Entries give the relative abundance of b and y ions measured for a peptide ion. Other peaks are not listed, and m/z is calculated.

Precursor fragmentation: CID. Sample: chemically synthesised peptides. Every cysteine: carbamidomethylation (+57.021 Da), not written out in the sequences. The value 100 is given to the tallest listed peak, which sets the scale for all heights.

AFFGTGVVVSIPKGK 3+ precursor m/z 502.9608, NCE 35
• [219.113, 6] b2
• [366.181, 2] b3
• [542.840, 1] y11++
• [571.351, 17] y12++
• [644.885, 100] y13++
• [718.419, 1] y14++

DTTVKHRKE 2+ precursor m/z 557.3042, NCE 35
• [217.082, 1] b2
• [276.155, 6] y2
• [285.161, 3] y4++
• [318.130, 5] b3
• [341.680, 2] b6++
• [349.209, 8] y5++
• [398.743, 23] y6++
• [417.198, 7] b4
• [419.730, 1] b7++
• [432.257, 14] y3
• [449.267, 26] y7++
• [483.778, 100] b8++
• [499.791, 96] y8++
• [545.293, 35] b5
• [569.315, 51] y4
• [697.410, 56] y5
• [796.479, 6] y6
• [838.453, 7] b7
• [897.526, 4] y7

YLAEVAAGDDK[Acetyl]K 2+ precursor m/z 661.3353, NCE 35
• [277.155, 17] b2
• [317.218, 11] y2
• [348.192, 9] b3
• [432.245, 10] y3
• [477.234, 17] b4
• [487.743, 4] y9++
• [523.262, 8] y10++
• [547.272, 15] y4
• [576.303, 33] b5
• [579.804, 2] y11++
• [604.294, 86] y5
• [647.340, 29] b6
• [675.331, 63] y6
• [718.377, 43] b7
• [746.368, 100] y7
• [775.398, 9] b8
• [845.436, 42] y8
• [890.425, 7] b9
• [974.479, 22] y9
• [1005.452, 8] b10
• [1045.516, 56] y10
• [1158.600, 2] y11
• [1175.558, 11] b11

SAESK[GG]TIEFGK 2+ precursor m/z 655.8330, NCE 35
• [204.134, 20] y2
• [288.119, 9] b3
• [309.148, 2] b5++
• [351.203, 91] y3
• [375.151, 6] b4
• [468.761, 6] y7++
• [480.245, 80] y4
• [512.277, 43] y8++
• [554.269, 2] b9++
• [576.798, 51] y9++
• [582.780, 3] b10++
• [593.329, 43] y5
• [612.317, 11] y10++
• [617.289, 31] b5
• [694.377, 100] y6
• [718.337, 16] b6
• [831.421, 36] b7
• [936.515, 33] y7
• [960.463, 54] b8
• [1023.547, 66] y8
• [1107.532, 42] b9
• [1152.589, 15] y9
• [1164.553, 11] b10

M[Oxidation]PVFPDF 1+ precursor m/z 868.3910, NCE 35
• [245.095, 3] b2
• [281.113, 2] y2
• [344.164, 20] b3
• [378.166, 31] y3
• [491.232, 100] b4
• [525.234, 58] y4
• [588.285, 3] b5
• [624.303, 5] y5
• [703.312, 24] b6
• [721.356, 7] y6

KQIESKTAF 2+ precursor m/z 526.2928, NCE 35
• [166.086, 17] y1
• [237.123, 18] y2
• [257.161, 13] b2
• [338.171, 6] y3
• [357.711, 2] b6++
• [370.245, 32] b3
• [408.235, 8] b7++
• [443.753, 93] b8++
• [462.245, 9] y8++
• [466.266, 10] y4
• [499.287, 39] b4
• [553.298, 47] y5
• [586.320, 21] b5
• [682.341, 41] y6
• [714.414, 71] b6
• [795.425, 100] y7
• [815.462, 15] b7
• [886.499, 8] b8
• [923.483, 67] y8

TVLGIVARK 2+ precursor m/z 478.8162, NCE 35
• [201.123, 22] b2
• [293.705, 3] y5++
• [303.214, 3] y2
• [314.207, 4] b3
• [322.216, 5] y6++
• [371.229, 6] b4
• [374.251, 11] y3
• [378.758, 100] y7++
• [428.292, 5] y8++
• [473.319, 7] y4
• [484.313, 2] b5
• [583.381, 1] b6
• [586.404, 11] y5
• [643.425, 53] y6
• [756.509, 55] y7
• [810.520, 6] b8

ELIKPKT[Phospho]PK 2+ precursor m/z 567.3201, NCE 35
• [242.660, 20] b4++
• [243.134, 26] b2
• [244.166, 77] y2
• [277.141, 2] y4++
• [325.667, 7] y5++
• [355.234, 5] b6++
• [356.218, 18] b3
• [389.715, 16] y6++
• [425.180, 15] y3
• [445.741, 24] b7++
• [484.313, 18] b4
• [494.267, 14] b8++
• [502.799, 34] y8++
• [553.275, 31] y4
• [581.366, 2] b5
• [650.327, 100] y5
• [709.461, 25] b6
• [778.422, 27] y6
• [890.475, 15] b7
• [891.506, 16] y7
• [987.527, 27] b8
• [1004.590, 3] y8

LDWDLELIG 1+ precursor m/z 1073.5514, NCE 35
• [643.309, 1] b5
• [772.351, 9] b6
• [885.435, 37] b7
• [998.519, 100] b8

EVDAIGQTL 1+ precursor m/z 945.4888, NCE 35
• [344.145, 4] b3
• [361.208, 3] y3
• [415.182, 19] b4
• [418.230, 3] y4
• [528.266, 62] b5
• [531.314, 21] y5
• [585.288, 12] b6
• [602.351, 16] y6
• [713.346, 74] b7
• [717.378, 17] y7
• [814.394, 100] b8